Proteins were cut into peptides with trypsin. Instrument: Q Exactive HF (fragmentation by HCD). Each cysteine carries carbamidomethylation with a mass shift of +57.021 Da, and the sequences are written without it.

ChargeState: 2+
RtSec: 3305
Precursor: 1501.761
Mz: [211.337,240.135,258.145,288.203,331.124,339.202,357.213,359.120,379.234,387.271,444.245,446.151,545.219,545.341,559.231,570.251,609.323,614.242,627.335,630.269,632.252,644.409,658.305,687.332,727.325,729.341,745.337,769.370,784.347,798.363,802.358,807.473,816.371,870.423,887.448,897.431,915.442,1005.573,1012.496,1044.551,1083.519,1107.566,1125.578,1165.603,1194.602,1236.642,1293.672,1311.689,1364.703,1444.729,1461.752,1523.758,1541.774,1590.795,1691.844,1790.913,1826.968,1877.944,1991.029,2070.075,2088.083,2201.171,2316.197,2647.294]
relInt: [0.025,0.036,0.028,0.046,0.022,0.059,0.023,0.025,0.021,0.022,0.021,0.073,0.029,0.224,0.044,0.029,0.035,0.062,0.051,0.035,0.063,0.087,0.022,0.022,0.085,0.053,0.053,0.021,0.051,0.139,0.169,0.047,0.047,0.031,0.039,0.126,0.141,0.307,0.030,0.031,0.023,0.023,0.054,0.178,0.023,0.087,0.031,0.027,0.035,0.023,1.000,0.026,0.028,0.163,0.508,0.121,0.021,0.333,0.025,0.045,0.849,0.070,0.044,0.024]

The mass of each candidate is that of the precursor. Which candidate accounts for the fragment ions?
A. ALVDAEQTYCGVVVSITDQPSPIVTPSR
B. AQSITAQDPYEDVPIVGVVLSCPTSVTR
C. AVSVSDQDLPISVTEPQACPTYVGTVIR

(C)
Series b and y, matched ions: 0 for A, 0 for B and 29 for C.

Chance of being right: 0.99
Fragment assignments: {"y2": 288.20, "y3": 387.27, "y5": 545.34, "y6": 644.41, "y7": 807.47, "y9": 1005.57, "y10": 1165.60, "y11": 1236.64, "y12": 1364.70, "y13": 1461.75, "y14": 1590.80, "y15": 1691.84, "y16": 1790.91, "y17": 1877.94, "y18": 1991.03, "y19": 2088.08, "y19^2": 1044.55, "y20": 2201.17, "y21": 2316.20, "b3": 258.15, "b4": 357.21, "b5": 444.25, "b7": 687.33, "b8": 802.36, "b9": 915.44, "b10": 1012.50, "b11": 1125.58, "b13": 1311.69, "b15": 1541.77, "y13-NH3": 1444.73, "y16-NH3^2": 887.45, "y19-H2O": 2070.08, "b3-H2O": 240.14, "b4-H2O": 339.20, "b8-H2O": 784.35, "b9-H2O": 897.43, "b11-H2O": 1107.57, "b12-H2O": 1194.60, "b13-H2O": 1293.67, "b15-H2O": 1523.76, "internal-SDQ": 331.12, "internal-DQD": 359.12, "internal-SDQD": 446.15, "internal-PISVTE": 627.34}